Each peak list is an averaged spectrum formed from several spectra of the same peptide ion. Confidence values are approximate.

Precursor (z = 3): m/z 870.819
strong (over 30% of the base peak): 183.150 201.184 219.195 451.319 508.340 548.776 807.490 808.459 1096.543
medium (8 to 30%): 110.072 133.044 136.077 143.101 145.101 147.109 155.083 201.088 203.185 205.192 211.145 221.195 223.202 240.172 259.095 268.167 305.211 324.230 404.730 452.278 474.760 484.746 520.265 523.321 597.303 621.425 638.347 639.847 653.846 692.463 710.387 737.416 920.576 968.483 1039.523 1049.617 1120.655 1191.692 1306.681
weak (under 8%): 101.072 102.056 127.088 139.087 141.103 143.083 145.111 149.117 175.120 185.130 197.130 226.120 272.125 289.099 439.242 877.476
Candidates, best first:
* [iTRAQ8plex]-FADVAC[Carbamidomethyl]AGPLLAAELDALGK[iTRAQ8plex] (confidence 99%)
Molecular formula: C103[13C]14H192N28[15N]2O34S; Monoisotopic mass: 2609.4348 Da; Share of listed intensity explained: 65%; Protein match: Phosphoglycerate kinase (pgk, P0A799); Organism: Escherichia coli
Assigned peaks:
  451.32 y1
  508.34 y2
  621.43 y3
  692.46 y4
  807.49 y5
  920.58 y6
  1049.62 y7
  1120.66 y8
  1191.69 y9
  452.28 b1
  523.32 b2
  638.35 b3
  737.42 b4
  808.46 b5
  968.48 b6
  1039.52 b7
  1096.54 b8
  1306.68 b10
  127.09 internal GP-CO
  143.08 internal AA
  155.08 internal GP
  183.15 internal PL-CO
  185.13 internal LA
  201.09 internal AE
  211.15 internal PL
  226.12 internal AGP
  268.17 internal GPL
  272.13 internal AAE
  289.10 internal C[Carbamidomethyl]AG
  324.23 internal PLL
  102.06 imm. E
  133.04 imm. C(cam)
  305.21 tag ion

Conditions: Organism of origin: Escherichia coli. The data were collected using HCD fragmentation.